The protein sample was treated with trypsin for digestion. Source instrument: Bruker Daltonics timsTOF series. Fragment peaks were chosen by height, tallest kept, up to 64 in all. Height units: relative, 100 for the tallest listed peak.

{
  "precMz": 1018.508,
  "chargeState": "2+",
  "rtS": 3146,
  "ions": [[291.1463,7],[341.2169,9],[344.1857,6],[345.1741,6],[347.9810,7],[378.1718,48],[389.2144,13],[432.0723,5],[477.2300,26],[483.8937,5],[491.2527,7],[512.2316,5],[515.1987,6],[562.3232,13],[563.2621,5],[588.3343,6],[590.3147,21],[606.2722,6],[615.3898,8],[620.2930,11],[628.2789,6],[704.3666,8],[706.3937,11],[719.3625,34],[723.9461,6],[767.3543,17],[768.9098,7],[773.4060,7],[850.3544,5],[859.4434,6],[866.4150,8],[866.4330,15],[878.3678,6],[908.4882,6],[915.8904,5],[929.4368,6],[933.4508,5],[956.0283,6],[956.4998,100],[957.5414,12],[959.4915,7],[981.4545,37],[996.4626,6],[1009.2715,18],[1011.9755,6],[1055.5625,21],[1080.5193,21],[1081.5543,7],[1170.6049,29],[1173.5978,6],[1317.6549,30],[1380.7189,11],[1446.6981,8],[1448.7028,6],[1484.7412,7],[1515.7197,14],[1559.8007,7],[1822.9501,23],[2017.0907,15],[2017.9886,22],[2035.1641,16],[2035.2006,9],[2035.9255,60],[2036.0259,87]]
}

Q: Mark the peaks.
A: 389.21 (y(3) +VDR); 615.39 (y(5) +LI); 859.44 (y(7) +DE); 956.50 (y(8) +P); 1055.56 (y(9) +V); 1170.60 (y(10) +D); 1317.65 (y(11) +F); 1446.70 (y(12) +E); 1559.80 (y(13) +L); 378.17 (b(3) +VDY); 477.23 (b(4) +V); 590.31 (b(5) +L); 719.36 (b(6) +E); 866.43 (b(7) +F); 981.45 (b(8) +D); 1080.52 (b(9) +V); 562.32 (a(5)); 2036.03 (precursor)

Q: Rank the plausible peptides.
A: VDYVLEFDVPDELIVDR
P(correct): 0.99

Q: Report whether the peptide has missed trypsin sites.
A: The peptide contains none.

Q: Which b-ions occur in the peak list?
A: b3, b4, b5, b6, b7, b8 and b9.

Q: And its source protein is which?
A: Adenylate kinase (adk, P69442, Escherichia coli), residues 103 to 119.

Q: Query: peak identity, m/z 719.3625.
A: m/z 719.3625: b(6), the first 6 residues (VDYVLE), charge 1+.